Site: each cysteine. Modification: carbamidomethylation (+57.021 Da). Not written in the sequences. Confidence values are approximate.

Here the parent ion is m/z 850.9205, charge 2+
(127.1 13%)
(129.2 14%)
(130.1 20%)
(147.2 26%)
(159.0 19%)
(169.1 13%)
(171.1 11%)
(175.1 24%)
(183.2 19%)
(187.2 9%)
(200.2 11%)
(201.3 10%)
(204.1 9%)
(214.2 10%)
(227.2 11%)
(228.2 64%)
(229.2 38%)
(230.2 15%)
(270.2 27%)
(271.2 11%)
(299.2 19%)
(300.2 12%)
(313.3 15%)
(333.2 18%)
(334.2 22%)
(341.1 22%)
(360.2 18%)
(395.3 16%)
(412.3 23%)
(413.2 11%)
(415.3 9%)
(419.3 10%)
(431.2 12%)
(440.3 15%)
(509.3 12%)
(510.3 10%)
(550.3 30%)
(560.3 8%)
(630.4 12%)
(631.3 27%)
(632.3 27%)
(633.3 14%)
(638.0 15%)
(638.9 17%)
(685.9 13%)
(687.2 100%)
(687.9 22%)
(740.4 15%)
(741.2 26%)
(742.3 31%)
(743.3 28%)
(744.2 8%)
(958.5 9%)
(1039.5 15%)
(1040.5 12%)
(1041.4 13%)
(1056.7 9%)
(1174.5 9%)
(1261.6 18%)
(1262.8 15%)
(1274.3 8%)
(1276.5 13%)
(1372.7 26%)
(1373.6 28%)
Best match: GPDAVSTDDIAVEAGVGK
How sure: very strong, 99%
Modifications: none | Chemical formula: C71H117N19O29 | Monoisotopic mass: 1699.8265 Da | Error: -0.0 ppm | Share of listed intensity explained: 28% | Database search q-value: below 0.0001 | Observed mass: 1699.826 Da
Fragment ions:
y1	147.2
y2	204.1
y4	360.2
y5	431.2
y6	560.3
y10	958.5
y12	1174.5
y13	1261.6
y13^2	631.3
b3	270.2
b4	341.1
b5	440.3
b8	743.3
y1-18	129.2
y1-17	130.1
b6-18	509.3
a2	127.1
a5	412.3
b8 13C	744.2
y13 13C	1262.8

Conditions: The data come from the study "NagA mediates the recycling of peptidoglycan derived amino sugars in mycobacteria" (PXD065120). This one is from Mycolicibacterium smegmatis. Experimental condition: material: whole cells; medium: Middlebrook 7H9; time: mid-exponential phase (OD600 0.8); genotype: wild type. Enzyme used for proteolysis: trypsin. Run on Orbitrap Fusion. Fragment masses are of low resolution, good to about 0.5 m/z.